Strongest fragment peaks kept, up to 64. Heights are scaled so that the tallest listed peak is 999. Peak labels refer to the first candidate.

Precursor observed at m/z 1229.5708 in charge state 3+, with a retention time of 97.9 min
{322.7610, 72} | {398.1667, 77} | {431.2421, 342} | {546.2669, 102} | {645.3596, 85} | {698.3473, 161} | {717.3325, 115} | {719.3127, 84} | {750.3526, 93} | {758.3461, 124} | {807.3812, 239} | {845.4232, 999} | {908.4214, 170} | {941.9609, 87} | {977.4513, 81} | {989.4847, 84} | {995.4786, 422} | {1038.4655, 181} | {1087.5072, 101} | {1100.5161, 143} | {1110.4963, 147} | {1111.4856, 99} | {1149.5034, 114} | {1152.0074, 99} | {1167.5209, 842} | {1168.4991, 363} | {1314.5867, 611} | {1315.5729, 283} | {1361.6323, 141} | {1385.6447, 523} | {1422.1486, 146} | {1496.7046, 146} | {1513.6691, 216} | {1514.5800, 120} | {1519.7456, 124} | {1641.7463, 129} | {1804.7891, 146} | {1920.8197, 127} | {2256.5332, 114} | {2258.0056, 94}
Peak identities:
  431.2421 y4
  546.2669 y5
  698.3473 b8
  750.3526 y7
  807.3812 y8
  845.4232 b9
  908.4214 y9
  977.4513 y10-H2O
  995.4786 y10
  1087.5072 b22^2
  1100.5161 b12
  1110.4963 y11
  1111.4856 y21-NH3^2
  1149.5034 y12-H2O
  1167.5209 y12
  1314.5867 y13
  1361.6323 b15
  1385.6447 y14
  1513.6691 y15
  1519.7456 b17
  1641.7463 y16
  1804.7891 y17
Proposed peptide: KPGAGDTAFPGTGGFSATFDYQQAFGN(deam)STGGFDGQAR
Match confidence: strong, 90%
Not ruled out: none close
Chemical formula: C162H228N44O56
Precursor error: +15.2 ppm
Share of listed intensity explained: 71%
Bonds covered: 18 of 36
Source protein: RNA-binding protein 14 (RBM14, Q96PK6)
Protein positions: 167-203
Species: Homo sapiens
Measured neutral mass: 3685.691 Da

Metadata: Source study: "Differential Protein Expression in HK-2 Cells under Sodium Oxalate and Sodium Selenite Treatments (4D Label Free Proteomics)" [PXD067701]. The sample is from Homo sapiens. The sample: strain: HK-2; material: cells. Proteolytic enzyme: trypsin. Recorded with HCD fragmentation (instrument: Q Exactive).